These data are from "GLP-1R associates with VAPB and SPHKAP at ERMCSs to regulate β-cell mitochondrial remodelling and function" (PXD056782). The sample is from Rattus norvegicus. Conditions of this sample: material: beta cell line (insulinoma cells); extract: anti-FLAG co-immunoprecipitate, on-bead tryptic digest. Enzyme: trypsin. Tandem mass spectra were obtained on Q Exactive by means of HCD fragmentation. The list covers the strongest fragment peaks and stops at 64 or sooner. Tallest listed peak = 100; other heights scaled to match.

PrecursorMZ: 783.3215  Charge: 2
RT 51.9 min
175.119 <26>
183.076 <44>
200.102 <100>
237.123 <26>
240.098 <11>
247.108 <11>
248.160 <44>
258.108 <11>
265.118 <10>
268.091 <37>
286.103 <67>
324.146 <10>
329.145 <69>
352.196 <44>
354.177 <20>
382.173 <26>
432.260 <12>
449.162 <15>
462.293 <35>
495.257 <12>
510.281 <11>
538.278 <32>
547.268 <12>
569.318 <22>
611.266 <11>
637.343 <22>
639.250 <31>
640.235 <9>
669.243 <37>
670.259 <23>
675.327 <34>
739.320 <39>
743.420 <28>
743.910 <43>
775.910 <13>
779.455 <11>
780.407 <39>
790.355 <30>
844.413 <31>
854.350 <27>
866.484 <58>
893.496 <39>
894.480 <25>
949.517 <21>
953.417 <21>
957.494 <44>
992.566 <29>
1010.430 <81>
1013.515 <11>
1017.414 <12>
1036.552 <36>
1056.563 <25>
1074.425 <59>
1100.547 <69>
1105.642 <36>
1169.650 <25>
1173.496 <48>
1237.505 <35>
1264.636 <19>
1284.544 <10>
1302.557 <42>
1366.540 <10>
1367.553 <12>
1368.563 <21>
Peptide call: AQEYGYDQSM[+15.9949]MAR
Probability: 50%
Not ruled out: AQEYGYDQSMM[+15.9949]AR (50%)
The site of the modification is ambiguous.
Ions assigned for the leading candidate: 200.102 b2, 1010.430 y9-CH4SO, 329.145 b3, 1074.425 y9, 1173.496 y10-CH4SO, 183.076 b2-NH3, 739.320 y6, 1237.505 y10, 675.327 y6-CH4SO, 790.355 y7-CH4SO, 854.350 y7, 175.119 y1, 953.417 y8-CH4SO, 547.268 y5-CH4SO, 1367.553 y11 M+1, 1017.414 y8, 611.266 y5, 1366.540 y11